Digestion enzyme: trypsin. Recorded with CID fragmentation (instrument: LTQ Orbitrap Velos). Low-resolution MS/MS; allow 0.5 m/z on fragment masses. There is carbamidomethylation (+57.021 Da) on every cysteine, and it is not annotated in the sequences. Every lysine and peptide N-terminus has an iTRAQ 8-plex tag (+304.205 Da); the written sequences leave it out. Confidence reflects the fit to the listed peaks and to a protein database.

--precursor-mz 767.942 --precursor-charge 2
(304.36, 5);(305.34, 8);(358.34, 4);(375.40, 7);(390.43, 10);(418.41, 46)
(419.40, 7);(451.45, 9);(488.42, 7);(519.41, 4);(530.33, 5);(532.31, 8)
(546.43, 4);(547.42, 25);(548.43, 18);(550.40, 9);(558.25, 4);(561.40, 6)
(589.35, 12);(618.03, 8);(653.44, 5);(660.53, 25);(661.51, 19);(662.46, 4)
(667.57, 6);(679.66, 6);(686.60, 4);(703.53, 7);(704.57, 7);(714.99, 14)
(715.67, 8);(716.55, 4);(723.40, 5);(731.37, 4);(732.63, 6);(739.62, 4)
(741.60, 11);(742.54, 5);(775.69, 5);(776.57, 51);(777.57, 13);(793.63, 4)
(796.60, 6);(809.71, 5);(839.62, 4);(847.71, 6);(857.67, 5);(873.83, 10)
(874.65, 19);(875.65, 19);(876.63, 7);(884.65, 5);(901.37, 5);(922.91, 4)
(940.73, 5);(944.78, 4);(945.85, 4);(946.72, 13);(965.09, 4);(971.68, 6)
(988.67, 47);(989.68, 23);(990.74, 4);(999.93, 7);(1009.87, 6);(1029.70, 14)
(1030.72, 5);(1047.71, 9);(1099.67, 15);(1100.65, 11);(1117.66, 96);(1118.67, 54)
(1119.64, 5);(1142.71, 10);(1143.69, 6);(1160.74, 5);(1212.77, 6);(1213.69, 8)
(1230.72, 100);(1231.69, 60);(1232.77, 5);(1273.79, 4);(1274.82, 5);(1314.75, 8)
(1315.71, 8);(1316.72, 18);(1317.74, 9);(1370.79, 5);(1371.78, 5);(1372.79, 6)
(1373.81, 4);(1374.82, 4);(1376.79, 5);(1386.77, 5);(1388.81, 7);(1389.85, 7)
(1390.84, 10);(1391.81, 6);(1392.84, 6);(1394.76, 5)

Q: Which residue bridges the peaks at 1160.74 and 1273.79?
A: The two peaks differ by 113.05; this matches leucine or isoleucine (L/I), residue mass 113.08.

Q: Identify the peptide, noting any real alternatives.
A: IENDVATILSR, probability 99%

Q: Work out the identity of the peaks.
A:
- 375.40: y(3)
- 488.42: y(4)
- 589.35: y(5)
- 660.53: y(6)
- 874.65: y(8)
- 988.67: y(9)
- 1117.66: y(10)
- 418.41: b(1)
- 547.42: b(2)
- 661.51: b(3)
- 776.57: b(4)
- 875.65: b(5)
- 946.72: b(6)
- 1047.71: b(7)
- 1160.74: b(8)
- 1273.79: b(9)
- 358.34: y(3)-NH3
- 741.60: y(7)-H2O
- 971.68: y(9)-NH3
- 1099.67: y(10)-H2O
- 550.40: y(10)-H2O++
- 1029.70: b(7)-H2O
- 1142.71: b(8)-H2O
- 390.43: a(1)
- 519.41: a(2)
- 419.40: b(1) M+1
- 662.46: b(3) M+1
- 777.57: b(4) M+1
- 876.63: b(5) M+1
- 989.68: y(9) M+1
- 1118.67: y(10) M+1

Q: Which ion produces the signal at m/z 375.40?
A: The peak at m/z 375.40 belongs to y(3), i.e. the last 3 residues (LSR), charge 1+.